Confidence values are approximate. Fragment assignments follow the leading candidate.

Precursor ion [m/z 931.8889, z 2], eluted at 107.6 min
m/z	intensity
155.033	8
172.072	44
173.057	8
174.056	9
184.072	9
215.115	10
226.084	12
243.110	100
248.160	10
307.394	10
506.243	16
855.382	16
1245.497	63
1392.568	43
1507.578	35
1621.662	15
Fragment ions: y2 +TK = 248.160, y4 +EE = 506.243, y7 +SFD = 855.382, y10 +GW[+31.9898]D = 1245.497, y11 +F = 1392.568, y12 +D = 1507.578, b2 +NG = 172.072, b3 +A = 243.110, b3-NH3 = 226.084, a3 = 215.115
Peptide candidates: {"NGALDFGW[+31.9898]DSFDEETK": "85%"}
PTMs: dioxidation on W8; Chemical formula: C81H111N19O32; Share of listed intensity explained: 86%; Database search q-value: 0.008; Stretches of unproven order: N1-G2, G7-D9, S10-D12, T15-K16

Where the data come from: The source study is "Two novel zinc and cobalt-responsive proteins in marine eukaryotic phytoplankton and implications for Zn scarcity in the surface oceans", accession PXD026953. Recorded for this sample: organism: Thalassiosira pseudonana; strain: CCMP1335; material: whole cells; treatment: cobalt added (no zinc); time: log phase; medium: EDTA-buffered trace metal seawater medium. Enzyme used for proteolysis: trypsin. Measurements were performed with Q Exactive as the instrument.